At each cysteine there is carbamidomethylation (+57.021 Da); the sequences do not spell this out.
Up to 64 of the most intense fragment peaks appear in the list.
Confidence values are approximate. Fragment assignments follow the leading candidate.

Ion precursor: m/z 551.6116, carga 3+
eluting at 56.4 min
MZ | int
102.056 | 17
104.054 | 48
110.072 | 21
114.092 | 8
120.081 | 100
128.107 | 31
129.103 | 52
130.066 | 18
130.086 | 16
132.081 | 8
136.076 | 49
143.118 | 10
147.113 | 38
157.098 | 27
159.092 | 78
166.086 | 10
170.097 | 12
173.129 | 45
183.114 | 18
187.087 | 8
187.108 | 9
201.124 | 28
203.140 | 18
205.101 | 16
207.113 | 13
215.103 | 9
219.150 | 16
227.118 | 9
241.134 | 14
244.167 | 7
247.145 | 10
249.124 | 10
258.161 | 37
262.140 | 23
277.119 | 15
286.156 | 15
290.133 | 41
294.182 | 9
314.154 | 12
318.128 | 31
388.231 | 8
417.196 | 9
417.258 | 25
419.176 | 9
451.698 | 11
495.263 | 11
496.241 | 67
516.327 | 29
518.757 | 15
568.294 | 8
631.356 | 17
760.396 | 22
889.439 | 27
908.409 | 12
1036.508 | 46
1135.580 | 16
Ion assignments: 120.08 -> Imm-F; 159.09 -> Imm-W; 129.10 -> y1-18; 104.05 -> Imm-M; 1036.51 -> y9; 173.13 -> a2; 290.13 -> int MW-28; 147.11 -> y1; 258.16 -> int WV-28; 318.13 -> int MW; 516.33 -> y5; 201.12 -> b2; 889.44 -> y8; 157.10 -> int VG; 417.26 -> y4; 760.40 -> y7; 183.11 -> b2-18; 102.06 -> Imm-E; 631.36 -> y6; 1135.58 -> y10; 219.15 -> int VF-28; 130.09 -> y1-17; 518.76 -> y9^2; 277.12 -> int FE; 286.16 -> int WV; 314.15 -> b3-18; 247.15 -> int VF; 249.12 -> int FE-28; 419.18 -> int TMW; 417.20 -> int MWV; 187.11 -> int DV-28; 215.10 -> int DV; 568.29 -> y10^2
Peptide: VTMWVFEEDVGGRK (prob. 99%)
Calculated mass: 1651.8028 Da; Precursor error: +6.1 ppm; Cleavages seen: 9 of 13; From protein: Glycerol-3-phosphate dehydrogenase [NAD(+)] (GPD1, A0A3Q2HV72); Residues: 36-49; Neutral mass: 1651.813 Da; Stretches of unproven order: V1-T2, M3-W4, G11-R13

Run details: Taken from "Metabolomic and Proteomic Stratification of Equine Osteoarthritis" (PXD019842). The sample was prepared from Equus caballus. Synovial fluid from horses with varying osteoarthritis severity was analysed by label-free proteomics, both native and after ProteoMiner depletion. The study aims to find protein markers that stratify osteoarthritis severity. Recorded for this sample: material: synovial fluid; extract: ProteoMiner depleted. Digest: trypsin. Data were collected on Q Exactive.